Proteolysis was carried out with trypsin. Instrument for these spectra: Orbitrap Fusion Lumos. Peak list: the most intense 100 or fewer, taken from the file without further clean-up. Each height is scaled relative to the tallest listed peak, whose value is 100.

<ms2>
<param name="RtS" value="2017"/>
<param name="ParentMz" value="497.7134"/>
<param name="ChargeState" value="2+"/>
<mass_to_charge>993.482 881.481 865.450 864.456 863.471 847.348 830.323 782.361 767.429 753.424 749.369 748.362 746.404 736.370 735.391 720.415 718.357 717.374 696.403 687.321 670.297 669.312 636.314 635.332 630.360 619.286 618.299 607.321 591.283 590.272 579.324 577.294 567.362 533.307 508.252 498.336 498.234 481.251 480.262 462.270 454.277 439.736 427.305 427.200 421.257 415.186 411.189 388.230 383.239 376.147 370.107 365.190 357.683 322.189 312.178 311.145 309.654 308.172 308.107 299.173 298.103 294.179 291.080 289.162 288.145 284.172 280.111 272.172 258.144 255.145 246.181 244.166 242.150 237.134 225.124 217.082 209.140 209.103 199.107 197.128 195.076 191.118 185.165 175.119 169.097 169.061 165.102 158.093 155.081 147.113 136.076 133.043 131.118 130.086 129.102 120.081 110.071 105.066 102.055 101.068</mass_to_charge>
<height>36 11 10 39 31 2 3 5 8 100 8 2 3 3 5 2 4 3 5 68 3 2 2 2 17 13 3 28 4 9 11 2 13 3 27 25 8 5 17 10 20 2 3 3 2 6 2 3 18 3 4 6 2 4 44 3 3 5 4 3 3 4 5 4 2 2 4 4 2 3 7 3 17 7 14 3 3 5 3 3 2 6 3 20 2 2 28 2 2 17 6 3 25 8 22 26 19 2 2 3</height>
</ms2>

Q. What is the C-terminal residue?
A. It is arginine (R).

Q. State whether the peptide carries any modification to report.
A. Yes, this peptide has carbamidomethylation on C2.

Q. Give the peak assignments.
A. 175.119 y1 +R, 312.178 y2 +H, 427.200 y3 +D, 590.272 y4 +Y, 687.321 y5 +P, 847.348 y6 +C[+57.0215], 308.107 b2 +FC[+57.0215], 158.093 y1-NH3, 669.312 y5-H2O, 670.297 y5-NH3, 830.323 y6-NH3, 280.111 a2, 376.147 int. PYD, 110.071 H immonium, 120.081 F immonium, 133.043 C(cam) immonium, 136.076 Y immonium

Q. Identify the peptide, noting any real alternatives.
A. FC[+57.0215]PYDHR
Reliability: 99%
Probably co-isolated: LQGEIAHVK/2 at m/z 497.79, with 147.113 y1, 242.150 b2, 246.181 y2, 299.173 b3, 383.239 y3, 454.277 y4, 567.362 y5, 696.403 y6, 753.424 y7, 881.481 y8